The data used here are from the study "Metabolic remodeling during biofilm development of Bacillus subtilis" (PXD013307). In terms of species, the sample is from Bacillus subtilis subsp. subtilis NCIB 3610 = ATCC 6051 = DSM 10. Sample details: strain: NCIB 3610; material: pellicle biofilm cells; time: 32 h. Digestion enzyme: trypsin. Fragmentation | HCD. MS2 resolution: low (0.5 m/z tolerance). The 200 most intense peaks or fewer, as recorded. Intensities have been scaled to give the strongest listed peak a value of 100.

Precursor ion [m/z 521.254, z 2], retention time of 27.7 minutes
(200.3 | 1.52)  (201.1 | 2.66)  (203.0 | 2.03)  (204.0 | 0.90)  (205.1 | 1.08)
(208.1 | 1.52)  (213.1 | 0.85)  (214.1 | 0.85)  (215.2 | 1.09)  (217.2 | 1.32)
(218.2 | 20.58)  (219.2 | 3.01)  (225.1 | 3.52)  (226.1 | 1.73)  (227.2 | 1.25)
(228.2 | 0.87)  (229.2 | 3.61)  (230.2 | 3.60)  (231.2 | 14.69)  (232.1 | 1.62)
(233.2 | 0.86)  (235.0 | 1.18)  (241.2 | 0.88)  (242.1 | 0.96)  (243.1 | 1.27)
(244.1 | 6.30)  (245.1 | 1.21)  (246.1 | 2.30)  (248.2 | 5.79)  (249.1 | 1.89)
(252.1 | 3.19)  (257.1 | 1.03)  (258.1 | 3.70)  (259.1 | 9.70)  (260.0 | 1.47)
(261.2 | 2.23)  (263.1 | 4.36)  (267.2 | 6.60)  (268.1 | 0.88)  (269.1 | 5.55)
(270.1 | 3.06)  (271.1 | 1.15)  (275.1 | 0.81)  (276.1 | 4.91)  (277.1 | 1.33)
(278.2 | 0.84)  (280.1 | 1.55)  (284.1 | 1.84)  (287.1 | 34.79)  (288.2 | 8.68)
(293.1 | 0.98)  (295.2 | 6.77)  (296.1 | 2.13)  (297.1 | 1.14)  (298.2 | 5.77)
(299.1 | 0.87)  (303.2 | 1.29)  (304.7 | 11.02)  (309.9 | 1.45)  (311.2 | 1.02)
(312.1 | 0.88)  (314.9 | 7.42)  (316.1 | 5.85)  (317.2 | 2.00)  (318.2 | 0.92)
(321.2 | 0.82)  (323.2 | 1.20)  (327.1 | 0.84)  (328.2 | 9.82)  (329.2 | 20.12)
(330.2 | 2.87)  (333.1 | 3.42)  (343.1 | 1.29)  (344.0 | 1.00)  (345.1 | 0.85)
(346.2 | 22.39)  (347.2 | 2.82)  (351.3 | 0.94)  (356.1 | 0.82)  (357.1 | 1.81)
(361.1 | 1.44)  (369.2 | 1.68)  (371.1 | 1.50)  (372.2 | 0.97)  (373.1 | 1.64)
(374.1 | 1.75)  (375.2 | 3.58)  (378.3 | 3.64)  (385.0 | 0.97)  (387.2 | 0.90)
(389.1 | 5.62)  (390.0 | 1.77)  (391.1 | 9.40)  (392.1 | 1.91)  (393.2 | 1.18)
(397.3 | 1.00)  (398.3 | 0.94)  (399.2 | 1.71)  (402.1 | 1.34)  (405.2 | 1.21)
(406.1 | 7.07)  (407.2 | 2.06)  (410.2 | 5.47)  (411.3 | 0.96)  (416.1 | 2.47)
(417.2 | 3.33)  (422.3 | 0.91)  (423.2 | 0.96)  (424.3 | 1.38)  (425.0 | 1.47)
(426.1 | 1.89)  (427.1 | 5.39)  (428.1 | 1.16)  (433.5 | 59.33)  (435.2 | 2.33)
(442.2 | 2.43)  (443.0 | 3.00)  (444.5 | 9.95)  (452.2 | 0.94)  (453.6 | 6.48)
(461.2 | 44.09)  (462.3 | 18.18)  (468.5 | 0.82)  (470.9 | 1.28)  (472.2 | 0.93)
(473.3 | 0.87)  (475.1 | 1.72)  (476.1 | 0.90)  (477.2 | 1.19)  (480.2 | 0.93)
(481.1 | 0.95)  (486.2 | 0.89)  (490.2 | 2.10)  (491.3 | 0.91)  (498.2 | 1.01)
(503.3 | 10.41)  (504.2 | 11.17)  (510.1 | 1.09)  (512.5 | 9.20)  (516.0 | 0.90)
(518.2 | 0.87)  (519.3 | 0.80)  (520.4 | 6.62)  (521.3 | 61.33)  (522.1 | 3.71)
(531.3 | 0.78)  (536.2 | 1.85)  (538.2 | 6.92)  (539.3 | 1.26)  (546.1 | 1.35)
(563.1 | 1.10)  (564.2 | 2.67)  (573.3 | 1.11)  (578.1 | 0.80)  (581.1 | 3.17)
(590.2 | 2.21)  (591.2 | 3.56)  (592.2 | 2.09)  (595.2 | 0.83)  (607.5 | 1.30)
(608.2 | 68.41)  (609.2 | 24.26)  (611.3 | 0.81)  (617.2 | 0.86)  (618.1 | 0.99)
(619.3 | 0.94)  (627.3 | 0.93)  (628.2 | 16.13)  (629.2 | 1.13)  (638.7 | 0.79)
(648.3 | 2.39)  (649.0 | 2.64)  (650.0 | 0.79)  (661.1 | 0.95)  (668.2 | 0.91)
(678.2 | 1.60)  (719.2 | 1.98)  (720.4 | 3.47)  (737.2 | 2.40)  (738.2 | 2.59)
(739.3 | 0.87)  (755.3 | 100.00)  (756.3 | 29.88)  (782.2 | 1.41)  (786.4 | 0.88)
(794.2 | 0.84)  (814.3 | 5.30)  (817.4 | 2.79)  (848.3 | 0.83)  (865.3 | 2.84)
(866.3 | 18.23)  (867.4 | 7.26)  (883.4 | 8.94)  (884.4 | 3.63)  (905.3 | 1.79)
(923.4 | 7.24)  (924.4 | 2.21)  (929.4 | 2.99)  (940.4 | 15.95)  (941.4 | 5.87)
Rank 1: TGQFFDQAK 99%
Chemical formula: C47H68N12O15
Cleavages seen: 7 of 8
Source protein: N-acetyl-S-alkylcysteine sulfoxide monooxygenase (cmoJ, O34974)
Residues: 177-185
Precursor neutral mass: 1040.493 Da
Peak assignments:
* 201.1 = y2-NH3
* 218.2 = y2
* 231.2 = y4++
* 259.1 = a3
* 269.1 = b3-H2O
* 287.1 = b3
* 304.7 = y5++
* 328.2 = y3-H2O
* 329.2 = y3-NH3
* 346.2 = y3
* 416.1 = b4-H2O
* 417.2 = b4-NH3
* 461.2 = y4
* 462.3 = y4 M+1
* 512.5 = p-H2O++
* 564.2 = b5-NH3
* 590.2 = y5-H2O
* 608.2 = y5
* 609.2 = y5 M+1
* 755.3 = y6
* 756.3 = y6 M+1
* 866.3 = y7-NH3
* 883.4 = y7
* 884.4 = y7 M+1
* 923.4 = y8-NH3
* 924.4 = y8-NH3 M+1
* 940.4 = y8
* 941.4 = y8 M+1